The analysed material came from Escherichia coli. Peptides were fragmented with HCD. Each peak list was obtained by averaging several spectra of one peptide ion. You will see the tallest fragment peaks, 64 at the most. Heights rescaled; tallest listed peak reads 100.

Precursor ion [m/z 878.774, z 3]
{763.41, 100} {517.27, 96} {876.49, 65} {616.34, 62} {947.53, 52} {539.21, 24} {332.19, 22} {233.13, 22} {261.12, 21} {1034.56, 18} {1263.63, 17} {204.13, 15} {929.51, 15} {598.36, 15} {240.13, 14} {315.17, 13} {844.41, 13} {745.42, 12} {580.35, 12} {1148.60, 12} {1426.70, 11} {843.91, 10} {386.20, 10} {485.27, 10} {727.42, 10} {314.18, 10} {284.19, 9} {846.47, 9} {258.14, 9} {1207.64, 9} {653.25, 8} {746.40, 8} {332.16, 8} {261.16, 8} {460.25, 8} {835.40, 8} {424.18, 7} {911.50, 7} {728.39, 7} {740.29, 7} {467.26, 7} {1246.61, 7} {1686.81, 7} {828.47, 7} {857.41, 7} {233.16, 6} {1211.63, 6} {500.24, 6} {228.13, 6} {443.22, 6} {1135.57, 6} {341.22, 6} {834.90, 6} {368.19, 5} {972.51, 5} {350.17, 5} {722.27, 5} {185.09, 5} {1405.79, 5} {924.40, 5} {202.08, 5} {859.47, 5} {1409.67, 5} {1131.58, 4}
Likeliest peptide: EKQVLFTTPYYDN[+0.9840]SALFVGQQGK 99%
Molecular formula: C121H180N28O38; Theoretical neutral mass: 2633.3013 Da; Share of listed intensity explained: 80%; Bond coverage: 16 of 22; Protein's organism: Escherichia coli
Fragment ions:
y2 204.13
y3 332.19
y4 460.25
y5 517.27
y6 616.34
y7 763.41
y8 876.49
y10 1034.56
b2 258.14
b3 386.20
b4 485.27
b5 598.36
b6 745.42
b7 846.47
b8 947.53
b10 1207.64
y3-H2O 314.18
y3-NH3 315.17
y4-NH3 443.22
y8-NH3 859.47
y11-H2O 1131.58
y12-H2O 1246.61
y13-H2O 1409.67
b2-H2O 240.13
b3-H2O 368.19
b3-NH3++ 185.09
b4-H2O 467.26
b5-H2O 580.35
b6-H2O 727.42
b8-H2O 929.51
internal-QV 228.13
internal-PY-CO 233.13
internal-LF-CO 233.16
internal-PY 261.12
internal-LF 261.16
internal-FTT-H2O 332.16
internal-QVL 341.22
internal-FTT 350.17
internal-PYY 424.18
internal-PYYD 539.21